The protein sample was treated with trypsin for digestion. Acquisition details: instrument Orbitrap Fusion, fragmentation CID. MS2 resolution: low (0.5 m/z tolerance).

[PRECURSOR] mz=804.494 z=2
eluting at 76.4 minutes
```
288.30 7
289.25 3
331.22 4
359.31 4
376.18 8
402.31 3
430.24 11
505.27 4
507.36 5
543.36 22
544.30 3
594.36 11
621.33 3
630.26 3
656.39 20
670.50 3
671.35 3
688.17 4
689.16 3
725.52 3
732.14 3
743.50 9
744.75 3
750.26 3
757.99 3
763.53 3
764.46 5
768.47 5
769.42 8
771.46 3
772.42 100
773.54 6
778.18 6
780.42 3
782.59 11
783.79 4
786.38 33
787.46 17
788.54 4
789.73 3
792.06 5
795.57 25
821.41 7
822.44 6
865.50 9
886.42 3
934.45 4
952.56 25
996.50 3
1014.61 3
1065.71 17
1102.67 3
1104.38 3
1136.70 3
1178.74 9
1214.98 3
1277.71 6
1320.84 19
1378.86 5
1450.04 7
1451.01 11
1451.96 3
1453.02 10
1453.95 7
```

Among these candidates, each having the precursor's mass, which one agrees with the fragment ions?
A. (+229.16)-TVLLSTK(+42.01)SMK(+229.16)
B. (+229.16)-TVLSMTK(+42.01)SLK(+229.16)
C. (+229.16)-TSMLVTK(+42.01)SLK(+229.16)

Candidate A.

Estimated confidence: 99%
Fragment assignments:
* 376.18 = y1+ +K(+229.16)
* 507.36 = y2+ +M
* 594.36 = y3+ +S
* 764.46 = y4+ +K(+42.01)
* 865.50 = y5+ +T
* 952.56 = y6+ +S
* 1065.71 = y7+ +L
* 1178.74 = y8+ +L
* 1277.71 = y9+ +V
* 331.22 = b1+ +(+229.16)-T
* 430.24 = b2+ +V
* 543.36 = b3+ +L
* 656.39 = b4+ +L
* 743.50 = b5+ +S
* 1014.61 = b7+ +TK(+42.01)
* 359.31 = y1-NH3+
* 934.45 = y6-H2O+
* 725.52 = b5-H2O+
* 402.31 = a2+
* 795.57 = parent-H2O++
* 544.30 = b3+ 13C